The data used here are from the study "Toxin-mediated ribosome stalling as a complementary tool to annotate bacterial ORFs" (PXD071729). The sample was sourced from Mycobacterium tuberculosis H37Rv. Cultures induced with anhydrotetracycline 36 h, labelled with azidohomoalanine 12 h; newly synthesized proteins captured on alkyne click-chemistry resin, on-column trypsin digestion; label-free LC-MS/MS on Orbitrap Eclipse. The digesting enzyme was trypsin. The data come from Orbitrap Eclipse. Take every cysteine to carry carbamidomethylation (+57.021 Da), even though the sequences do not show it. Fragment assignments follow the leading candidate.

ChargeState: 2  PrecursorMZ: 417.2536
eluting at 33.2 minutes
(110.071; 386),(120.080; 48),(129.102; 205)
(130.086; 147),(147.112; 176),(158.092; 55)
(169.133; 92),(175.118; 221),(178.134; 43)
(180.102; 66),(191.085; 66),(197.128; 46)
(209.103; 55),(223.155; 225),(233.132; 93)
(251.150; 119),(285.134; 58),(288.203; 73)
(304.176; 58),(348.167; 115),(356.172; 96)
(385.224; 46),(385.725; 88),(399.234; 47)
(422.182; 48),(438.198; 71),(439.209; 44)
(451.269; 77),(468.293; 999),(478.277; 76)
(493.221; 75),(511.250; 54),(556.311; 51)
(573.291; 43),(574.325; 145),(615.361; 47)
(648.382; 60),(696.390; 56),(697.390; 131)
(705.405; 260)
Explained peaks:
705.41	y7
175.12	y1
478.28	y4
648.38	y6
158.09	y1-NH3
120.08	immonium F
Peptide candidates: {"KGAVFVGR": "90%"}
Modified residues: none; Formula: C38H64N12O9; Theoretical neutral mass: 832.4919 Da; Mass error: +0.9 ppm; Explained intensity: 15%; Bonds covered: 4 of 7; Protein match: Conserved protein (Rv2778c, I6Y1P2); Residues: 52-59; Order not shown by the fragments: A3-V4, F5-G7